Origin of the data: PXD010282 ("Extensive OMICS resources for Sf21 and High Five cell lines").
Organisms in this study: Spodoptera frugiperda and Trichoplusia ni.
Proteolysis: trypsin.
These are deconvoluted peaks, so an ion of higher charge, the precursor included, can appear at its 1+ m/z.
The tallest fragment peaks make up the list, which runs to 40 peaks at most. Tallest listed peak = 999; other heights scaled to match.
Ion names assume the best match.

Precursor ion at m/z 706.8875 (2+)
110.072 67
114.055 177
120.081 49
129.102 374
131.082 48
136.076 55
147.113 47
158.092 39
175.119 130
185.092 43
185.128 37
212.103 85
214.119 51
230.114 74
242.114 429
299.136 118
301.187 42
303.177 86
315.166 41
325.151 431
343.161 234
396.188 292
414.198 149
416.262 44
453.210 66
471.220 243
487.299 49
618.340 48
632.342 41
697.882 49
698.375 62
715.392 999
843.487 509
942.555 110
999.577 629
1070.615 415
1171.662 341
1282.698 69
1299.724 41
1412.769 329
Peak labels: {"y1": 175.119, "y3": 303.177, "y4": 416.262, "y5": 487.299, "y6": 618.340, "y7": 715.392, "y8": 843.487, "y9": 942.555, "y10": 999.577, "y11": 1070.615, "y12": 1171.662, "y13": 1299.724, "b1": 114.055, "b2": 242.114, "b3": 343.161, "b4": 414.198, "b5": 471.220, "y1-NH3": 158.092, "y13-NH3": 1282.698, "b3-H2O": 325.151, "b4-H2O": 396.188, "b5-H2O": 453.210, "a2": 214.119, "a3": 315.166, "parent-H2O²⁺": 697.882, "parent": 1412.769, "AI internal": 185.128, "QT-H2O internal": 212.103, "QT internal": 230.114}
Proposed sequence: [Acetyl]-AQTAGVKPMAIAGR 99%
Modified residues: acetylation on the N-terminus
Elemental formula: C60H105N19O18S
Theoretical neutral mass: 1411.7606 Da
Bonds covered: 12 of 13
Measured neutral mass: 1411.760 Da